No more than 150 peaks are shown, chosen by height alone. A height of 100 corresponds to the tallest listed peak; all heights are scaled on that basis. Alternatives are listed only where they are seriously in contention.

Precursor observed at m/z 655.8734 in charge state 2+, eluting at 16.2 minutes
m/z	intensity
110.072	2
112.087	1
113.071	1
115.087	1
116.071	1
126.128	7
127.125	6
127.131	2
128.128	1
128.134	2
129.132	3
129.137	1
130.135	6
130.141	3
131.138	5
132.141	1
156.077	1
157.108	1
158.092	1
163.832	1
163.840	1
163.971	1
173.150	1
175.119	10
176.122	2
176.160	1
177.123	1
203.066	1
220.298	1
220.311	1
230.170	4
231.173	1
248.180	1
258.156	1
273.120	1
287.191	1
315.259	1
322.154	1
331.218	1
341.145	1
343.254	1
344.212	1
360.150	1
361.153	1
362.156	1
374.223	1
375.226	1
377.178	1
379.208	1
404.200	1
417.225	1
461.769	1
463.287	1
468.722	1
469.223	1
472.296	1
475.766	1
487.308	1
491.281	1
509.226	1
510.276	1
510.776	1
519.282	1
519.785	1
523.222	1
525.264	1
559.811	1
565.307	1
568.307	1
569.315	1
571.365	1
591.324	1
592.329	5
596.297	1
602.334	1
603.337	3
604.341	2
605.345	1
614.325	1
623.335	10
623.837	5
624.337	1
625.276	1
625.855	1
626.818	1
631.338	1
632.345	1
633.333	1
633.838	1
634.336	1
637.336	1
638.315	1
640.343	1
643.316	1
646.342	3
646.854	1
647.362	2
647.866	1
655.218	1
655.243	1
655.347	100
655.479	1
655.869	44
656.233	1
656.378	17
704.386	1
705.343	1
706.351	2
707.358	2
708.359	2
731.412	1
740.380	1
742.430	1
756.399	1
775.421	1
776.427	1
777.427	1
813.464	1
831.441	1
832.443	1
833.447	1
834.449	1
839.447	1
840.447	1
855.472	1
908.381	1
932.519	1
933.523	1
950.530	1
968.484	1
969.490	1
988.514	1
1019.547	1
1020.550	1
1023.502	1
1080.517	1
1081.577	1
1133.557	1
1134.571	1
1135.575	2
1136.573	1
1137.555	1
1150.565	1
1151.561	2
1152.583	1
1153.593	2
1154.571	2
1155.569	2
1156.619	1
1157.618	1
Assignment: (+229.16)-LEVGNAHSVR [0.99]
Elemental formula: C53[13C]4H96N17[15N]O17; Calculated mass: 1309.7305 Da; Precursor mass error: +1.3 ppm; Matched intensity: 36%; Measured neutral mass: 1309.732 Da
Annotated peaks: p 2+ 655.869; y(1) 175.119; reporter ion 126.128; reporter ion 127.125; reporter ion 130.135; reporter ion 131.138; tag ion 230.170; reporter ion 130.141; reporter ion 129.132; reporter ion 128.134; y(1) isotope 176.122; p-NH3 2+ 647.362; imm H 110.072; reporter ion 127.131; y(1)-NH3 158.092; b(1) 343.254; reporter ion 128.128; b(2) 472.296; p-NH3 2+ isotope 647.866; y(9) 968.484; y(8) 839.447; b(6) 813.464; b(8) 2+ 519.282; a(1) 315.259; b(8)-H2O 2+ 510.276; imm R-NH3 112.087; tag ion isotope 231.173; y(7) 740.380; b(7) 2+ 475.766; b(7)-H2O 932.519; b(8)-H2O 2+ isotope 510.776; y(1)-H2O 157.108; reporter ion 129.137; b(5) 742.430; b(9)-H2O 2+ 559.811; b(3) 571.365; y(9) isotope 969.490; reporter ion isotope 132.141; b(8) 2+ isotope 519.785; y(8) isotope 840.447; y(5) 569.315; b(8)-H2O 1019.547; b(7) 950.530

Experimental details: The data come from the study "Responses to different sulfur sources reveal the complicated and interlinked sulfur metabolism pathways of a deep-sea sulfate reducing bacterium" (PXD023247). The origin of the sample is Oceanidesulfovibrio marinus. The sample: run type: fraction series; strain: CS1; material: cells. Peptides were generated by digestion with trypsin. Fragmentation was carried out by HCD, with Q Exactive Plus as the instrument.